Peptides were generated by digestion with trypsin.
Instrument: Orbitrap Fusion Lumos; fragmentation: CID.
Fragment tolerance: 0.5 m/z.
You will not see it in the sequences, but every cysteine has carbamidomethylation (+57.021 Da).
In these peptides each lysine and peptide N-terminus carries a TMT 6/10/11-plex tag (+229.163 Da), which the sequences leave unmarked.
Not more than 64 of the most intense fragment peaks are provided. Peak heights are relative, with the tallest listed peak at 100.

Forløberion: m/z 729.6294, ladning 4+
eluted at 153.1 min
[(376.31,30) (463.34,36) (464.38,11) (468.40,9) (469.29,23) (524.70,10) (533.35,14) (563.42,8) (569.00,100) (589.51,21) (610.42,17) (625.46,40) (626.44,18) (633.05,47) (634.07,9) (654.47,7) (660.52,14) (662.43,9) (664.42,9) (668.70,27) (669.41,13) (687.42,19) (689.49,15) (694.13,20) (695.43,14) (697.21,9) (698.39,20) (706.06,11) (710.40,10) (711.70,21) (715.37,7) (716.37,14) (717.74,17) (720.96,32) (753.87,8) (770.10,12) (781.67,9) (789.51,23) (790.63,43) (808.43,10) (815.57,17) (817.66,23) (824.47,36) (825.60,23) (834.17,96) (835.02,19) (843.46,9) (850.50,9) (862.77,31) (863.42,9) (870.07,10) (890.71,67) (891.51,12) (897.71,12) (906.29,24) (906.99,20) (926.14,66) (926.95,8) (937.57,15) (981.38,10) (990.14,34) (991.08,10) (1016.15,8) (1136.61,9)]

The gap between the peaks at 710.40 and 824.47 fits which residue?
Observed 114.07, residue mass 114.04, matched to asparagine (N).

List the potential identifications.
  DFAFNIQAISDSLSELCENKR (0.99)

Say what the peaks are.
y5++ at 468.40, y7++ at 589.51, y8++ at 633.05, y9++ at 689.49, y11++ at 790.63, y12++ at 834.17, y13++ at 890.71, y14++ at 926.14, y15++ at 990.14, b3+ at 563.42, b4+ at 710.40, b5+ at 824.47, b6+ at 937.57, b8+ at 1136.61, b8++ at 569.00, b9++ at 625.46, b12++ at 770.10, b14++ at 870.07, y15-H2O+++ at 654.47, b5+ 13C at 825.60

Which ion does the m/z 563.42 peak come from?
m/z 563.42 = b3+; the first 3 residues (DFA), charge 1+.

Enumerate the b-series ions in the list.
b3, b4, b5, b6, b8, b9, b12 and b14.

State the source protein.
Probable ATP-dependent RNA helicase DDX60-like (DDX60L, Q5H9U9), residues 1655 to 1675.

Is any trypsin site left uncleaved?
n = 1; after K20.